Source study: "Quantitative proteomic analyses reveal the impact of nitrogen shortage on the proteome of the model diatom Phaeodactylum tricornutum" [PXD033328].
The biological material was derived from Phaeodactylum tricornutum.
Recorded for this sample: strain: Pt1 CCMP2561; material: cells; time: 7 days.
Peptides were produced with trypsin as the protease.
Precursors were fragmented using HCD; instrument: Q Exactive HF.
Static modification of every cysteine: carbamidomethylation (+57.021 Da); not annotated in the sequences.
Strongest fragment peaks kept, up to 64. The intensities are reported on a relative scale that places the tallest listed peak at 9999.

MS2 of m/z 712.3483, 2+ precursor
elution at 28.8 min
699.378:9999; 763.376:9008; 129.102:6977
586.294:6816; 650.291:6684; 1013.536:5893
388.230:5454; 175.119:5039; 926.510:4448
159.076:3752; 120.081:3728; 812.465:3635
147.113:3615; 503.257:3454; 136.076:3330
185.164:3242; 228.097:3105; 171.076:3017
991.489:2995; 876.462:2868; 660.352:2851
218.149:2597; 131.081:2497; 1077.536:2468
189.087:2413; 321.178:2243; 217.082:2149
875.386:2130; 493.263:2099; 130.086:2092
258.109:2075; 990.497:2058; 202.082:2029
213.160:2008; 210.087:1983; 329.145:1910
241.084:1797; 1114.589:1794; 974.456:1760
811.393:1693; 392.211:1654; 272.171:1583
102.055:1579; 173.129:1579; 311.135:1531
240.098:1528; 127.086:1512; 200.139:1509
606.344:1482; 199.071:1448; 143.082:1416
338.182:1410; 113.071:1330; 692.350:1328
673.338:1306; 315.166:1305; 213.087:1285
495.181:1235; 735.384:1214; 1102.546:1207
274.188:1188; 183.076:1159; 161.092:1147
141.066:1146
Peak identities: 175.119 is y(1); 274.188 is y(2); 388.230 is y(3); 503.257 is y(4); 650.291 is y(5); 763.376 is y(6); 876.462 is y(7); 990.497 is y(8); 1077.536 is y(9); 159.076 is b(2); 586.294 is y(5)-CH4SO; 699.378 is y(6)-CH4SO; 812.465 is y(7)-CH4SO; 926.510 is y(8)-CH4SO; 1013.536 is y(9)-CH4SO; 1114.589 is y(10)-CH4SO; 141.066 is b(2)-H2O; 228.097 is b(3)-H2O; 329.145 is b(4)-H2O; 131.081 is a(2); 315.166 is internal-SNL
Sequence: ASSTSNLIM[+15.9949]DNVR
Posterior probability: 99%
Could also be: none
Calculated monoisotopic mass: 1422.6773 Da; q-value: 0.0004; Protein's organism: Phaeodactylum tricornutum